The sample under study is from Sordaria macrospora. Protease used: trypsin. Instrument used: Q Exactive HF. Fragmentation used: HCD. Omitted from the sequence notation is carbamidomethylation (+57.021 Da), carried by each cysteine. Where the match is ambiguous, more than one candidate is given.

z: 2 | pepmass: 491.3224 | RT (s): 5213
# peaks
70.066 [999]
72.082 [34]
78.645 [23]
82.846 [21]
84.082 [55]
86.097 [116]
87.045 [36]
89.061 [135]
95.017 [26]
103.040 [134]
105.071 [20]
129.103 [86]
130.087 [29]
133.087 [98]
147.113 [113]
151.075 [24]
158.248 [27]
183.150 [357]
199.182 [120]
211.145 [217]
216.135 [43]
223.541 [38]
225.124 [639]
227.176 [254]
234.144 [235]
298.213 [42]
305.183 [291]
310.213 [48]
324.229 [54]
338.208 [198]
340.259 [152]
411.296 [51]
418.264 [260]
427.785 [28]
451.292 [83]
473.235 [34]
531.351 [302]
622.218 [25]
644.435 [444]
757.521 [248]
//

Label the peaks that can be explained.
y1 = 147.113, y2 = 234.144, y3 = 305.183, y4 = 418.264, y5 = 531.351, y6 = 644.435, y7 = 757.521, y8^2 = 427.785, b2 = 225.124, b3 = 338.208, b4 = 451.292, y1-18 = 129.103, y1-17 = 130.087, y2-18 = 216.135, a3 = 310.213, internal PL-28 = 183.150, internal LI-28 = 199.182, internal PL = 211.145, internal LI = 227.176, internal LLA = 298.213, internal PLI = 324.229, internal LIL = 340.259, internal ILLA = 411.296, immonium P = 70.066, immonium V = 72.082, immonium K-17 = 84.082, immonium L/I = 86.097

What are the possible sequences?
[+27.9949]-VPLILLASK
Confidence: 85%
Alternatives: none close

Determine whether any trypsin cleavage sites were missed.
No missed cleavages.

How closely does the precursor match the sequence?
Since the calculated m/z is 491.3208, the error works out to +3.3 ppm.

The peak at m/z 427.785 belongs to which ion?
At m/z 427.785: y8^2, corresponding to the last 8 residues (PLILLASK), charge 2+.